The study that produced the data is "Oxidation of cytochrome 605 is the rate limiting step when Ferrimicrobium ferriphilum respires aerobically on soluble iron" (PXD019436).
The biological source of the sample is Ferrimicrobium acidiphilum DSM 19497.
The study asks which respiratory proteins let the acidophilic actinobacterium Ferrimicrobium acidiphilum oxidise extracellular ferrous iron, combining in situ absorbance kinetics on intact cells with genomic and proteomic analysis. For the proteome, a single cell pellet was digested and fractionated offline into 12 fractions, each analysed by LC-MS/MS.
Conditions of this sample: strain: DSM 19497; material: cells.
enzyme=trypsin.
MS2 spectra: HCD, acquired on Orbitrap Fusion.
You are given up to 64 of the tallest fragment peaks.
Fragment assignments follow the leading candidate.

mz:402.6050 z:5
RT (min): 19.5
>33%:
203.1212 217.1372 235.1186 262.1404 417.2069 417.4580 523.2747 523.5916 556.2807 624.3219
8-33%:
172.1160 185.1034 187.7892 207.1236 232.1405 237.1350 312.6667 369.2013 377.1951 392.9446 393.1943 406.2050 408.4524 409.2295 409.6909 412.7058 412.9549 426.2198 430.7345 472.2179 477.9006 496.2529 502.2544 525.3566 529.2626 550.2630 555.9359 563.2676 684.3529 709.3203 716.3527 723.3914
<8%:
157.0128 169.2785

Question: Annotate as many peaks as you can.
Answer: 185.1034 [y(3)²⁺], 203.1212 [a(2)], 207.1236 [internal-PH-CO], 232.1405 [y(2)], 235.1186 [internal-PH], 237.1350 [internal-HV], 262.1404 [y(5)²⁺], 312.6667 [y(6)²⁺], 369.2013 [y(3)], 426.2198 [y(4)], 430.7345 [y(8)²⁺], 477.9006 [y(13)³⁺], 496.2529 [b(13)³⁺], 523.2747 [y(5)], 523.5916 [y(14)³⁺], 555.9359 [y(15)³⁺], 624.3219 [y(6)], 684.3529 [y(13)-CH4SO²⁺], 716.3527 [y(13)²⁺], 723.3914 [y(7)]

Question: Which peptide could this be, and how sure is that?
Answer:
- VMLPHSSM(+15.99)HLHVTPGHGR (confidence 0.95)
- VM(+15.99)LPHSSMHLHVTPGHGR (confidence 0.05)
The doubt is over which residue is modified.

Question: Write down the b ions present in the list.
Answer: b13.

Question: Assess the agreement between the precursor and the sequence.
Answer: The m/z should be 402.6049 in theory, so the error is +0.1 ppm.

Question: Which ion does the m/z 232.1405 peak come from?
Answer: Identity of m/z 232.1405: y(2) - the last 2 residues (GR), charge 1+.

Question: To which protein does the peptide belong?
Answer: IgGFc-binding protein N-terminal domain-containing protein (FEAC_00790, A0A0D8FYY6), residues 80 to 97.